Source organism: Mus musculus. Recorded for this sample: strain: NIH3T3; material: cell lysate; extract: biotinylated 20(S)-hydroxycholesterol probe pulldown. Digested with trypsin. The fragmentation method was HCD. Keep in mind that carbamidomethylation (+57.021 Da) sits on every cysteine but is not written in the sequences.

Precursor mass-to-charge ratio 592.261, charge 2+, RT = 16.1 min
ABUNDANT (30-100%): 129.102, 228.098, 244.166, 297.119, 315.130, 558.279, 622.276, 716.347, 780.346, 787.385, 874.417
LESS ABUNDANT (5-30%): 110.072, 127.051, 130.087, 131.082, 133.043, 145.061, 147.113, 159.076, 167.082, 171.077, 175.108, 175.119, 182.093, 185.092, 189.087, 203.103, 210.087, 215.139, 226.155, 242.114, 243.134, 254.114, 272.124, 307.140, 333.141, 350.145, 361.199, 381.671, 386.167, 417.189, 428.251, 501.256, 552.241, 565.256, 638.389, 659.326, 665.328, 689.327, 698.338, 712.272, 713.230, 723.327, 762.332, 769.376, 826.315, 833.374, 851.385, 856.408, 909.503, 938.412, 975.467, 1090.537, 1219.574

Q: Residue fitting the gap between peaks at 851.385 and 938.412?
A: It works out to 87.027, which fits serine (S) (residue mass 87.032).

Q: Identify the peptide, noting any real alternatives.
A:
1) [Carbamyl]-TTSAGTGGM[Oxidation]WR (confidence 0.90)

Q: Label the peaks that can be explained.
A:
y1+: 175.119
y2+: 361.199
y4+: 565.256
y5+: 622.276
y6+: 723.327
y7+: 780.346
y8+: 851.385
y9+: 938.412
b1+: 145.061
b3+: 333.141
y4-CH4SO+: 501.256
y5-CH4SO+: 558.279
y6-CH4SO+: 659.326
y7-CH4SO+: 716.347
y7-H2O+: 762.332
y7-H2O++: 381.671
y8-CH4SO+: 787.385
y8-H2O+: 833.374
y8-H2O++: 417.189
y9-CH4SO+: 874.417
y10-CH4SO+: 975.467
b2-H2O+: 228.098
b3-H2O+: 315.130
b4-H2O+: 386.167

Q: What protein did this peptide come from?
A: Protein transport protein Sec61 subunit beta (Sec61b, Q9CQS8), residues 47 to 57; it is shared, with other genes numbering 1.

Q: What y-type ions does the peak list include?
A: y1, y2, y4, y5, y6, y7, y8 and y9.

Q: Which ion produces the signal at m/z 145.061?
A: Ion b1+ is the peak at m/z 145.061: the first residue (T), charge 1+.